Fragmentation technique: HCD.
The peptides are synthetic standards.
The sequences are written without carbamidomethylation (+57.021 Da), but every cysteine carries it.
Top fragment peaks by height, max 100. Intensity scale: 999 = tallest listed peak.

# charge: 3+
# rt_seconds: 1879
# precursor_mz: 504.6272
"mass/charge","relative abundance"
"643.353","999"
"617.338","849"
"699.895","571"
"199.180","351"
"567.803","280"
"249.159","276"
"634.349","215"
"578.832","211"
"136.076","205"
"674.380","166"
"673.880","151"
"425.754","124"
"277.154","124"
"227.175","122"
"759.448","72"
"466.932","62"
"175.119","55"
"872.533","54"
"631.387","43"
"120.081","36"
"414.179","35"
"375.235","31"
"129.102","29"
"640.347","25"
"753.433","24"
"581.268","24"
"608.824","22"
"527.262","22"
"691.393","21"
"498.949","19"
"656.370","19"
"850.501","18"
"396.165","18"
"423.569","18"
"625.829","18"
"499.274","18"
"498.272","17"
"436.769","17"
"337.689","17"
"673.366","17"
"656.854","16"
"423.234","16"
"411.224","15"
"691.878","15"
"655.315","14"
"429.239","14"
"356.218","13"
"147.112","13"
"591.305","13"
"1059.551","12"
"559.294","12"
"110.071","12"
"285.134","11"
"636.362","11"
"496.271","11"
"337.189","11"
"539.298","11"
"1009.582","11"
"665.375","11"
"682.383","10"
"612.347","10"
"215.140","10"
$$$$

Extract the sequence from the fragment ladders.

The precursor sits at m/z 504.6272 with charge 3+, so the neutral mass is 1510.860 Da.

Start at 19.018 (water plus a proton) and follow the y series from the C-terminus:
y1 175.119: +156.101 = R
y3 375.235: +200.116 = possibly L/I + S, or T + V (order not shown)
y5 631.387: +256.152 = possibly K + Q (order not shown)
y6 759.448: +128.061 = Q
y7 872.533: +113.085 = L/I
Remainder from the last y ion to MH+: 639.33 = a gap that this step does not resolve

From a start of one proton (1.007), the b ions read from the N-terminal end:
b2 227.175: +226.168 = maybe L/I + L/I
b3 356.218: +129.043 = E
b5 640.347: +284.129 = possibly F + H (order not shown)
b6 753.433: +113.086 = L/I
b8 1009.582: +256.149 = possibly K + Q (order not shown)

b 1009.582 plus y 631.387 differs from the neutral mass plus two protons by 128.09 = K
b 1009.582 plus y 375.235 differs from the neutral mass plus two protons by 128.06 = Q

These steps get as far as {226.168}E{284.129}LQKQ{200.116}R, leaving the gaps open. L stands for leucine or isoleucine, which have the same mass.

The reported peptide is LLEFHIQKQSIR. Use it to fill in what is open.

LL weighs 226.168, for the gap of 226.168.
FH weighs 284.127, for the gap of 284.129.
SI weighs 200.116, for the gap of 200.116.
The peptide's calculated mass is 1510.862 Da.

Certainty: confident
Peak annotations: immonium H (110.071) | immonium F (120.081) | y1 (175.119) | a2 (199.180) | b2 (227.175) | internal FH (285.134) | b3 (356.218) | y3 (375.235) | internal EFH-H2O (396.165) | internal EFH (414.179) | y10+++ (429.239) | y7++ (436.769) | y11+++ (466.932) | precursor-NH3+++ (498.949) | internal LEFH (527.262) | y9++ (578.832) | a5 (612.347) | y5 (631.387) | y10-H2O++ (634.349) | b5 (640.347) | y10++ (643.353) | y11++ (699.895) | b6 (753.433) | y6 (759.448) | y7 (872.533) | b8 (1009.582)